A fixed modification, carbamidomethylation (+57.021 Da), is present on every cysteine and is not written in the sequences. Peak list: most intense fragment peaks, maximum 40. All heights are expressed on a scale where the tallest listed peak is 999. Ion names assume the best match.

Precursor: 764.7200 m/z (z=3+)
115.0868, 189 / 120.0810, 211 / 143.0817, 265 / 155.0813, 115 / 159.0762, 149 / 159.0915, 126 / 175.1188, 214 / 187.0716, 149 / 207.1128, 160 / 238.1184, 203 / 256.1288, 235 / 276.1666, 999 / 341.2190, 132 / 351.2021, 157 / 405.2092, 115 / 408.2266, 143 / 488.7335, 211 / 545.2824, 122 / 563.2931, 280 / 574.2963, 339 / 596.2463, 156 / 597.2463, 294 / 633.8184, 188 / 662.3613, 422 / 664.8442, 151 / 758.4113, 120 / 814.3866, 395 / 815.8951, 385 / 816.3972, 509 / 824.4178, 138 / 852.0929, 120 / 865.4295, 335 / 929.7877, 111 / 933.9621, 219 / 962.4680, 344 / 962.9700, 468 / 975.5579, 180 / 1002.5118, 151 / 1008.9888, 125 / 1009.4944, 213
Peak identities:
175.1188,y1
276.1666,y2
405.2092,y3
488.7335,y7^2+
815.8951,y13^2+
865.4295,y14^2+
933.9621,y15^2+
962.4680,y16^2+
155.0813,b2
256.1288,b3
563.2931,b6
662.3613,b7
975.5579,b10
1008.9888,b18^2+
238.1184,b3-H2O
351.2021,b4-H2O
408.2266,b5-H2O
545.2824,b6-H2O
159.0915,W immonium
816.3972,y13^2+ isotope
962.9700,y16^2+ isotope
1009.4944,b18^2+ isotope
Putative IDs:
#1 GPTLGHVSLLPEN[Deamidated]DRWNETR - 90%
#2 GPTLGHVSLLPENDRWN[Deamidated]ETR - 10%
Species: Homo sapiens

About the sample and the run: The sample was taken from Homo sapiens. Digestion of the proteins employed trypsin. Method used for fragmentation: HCD.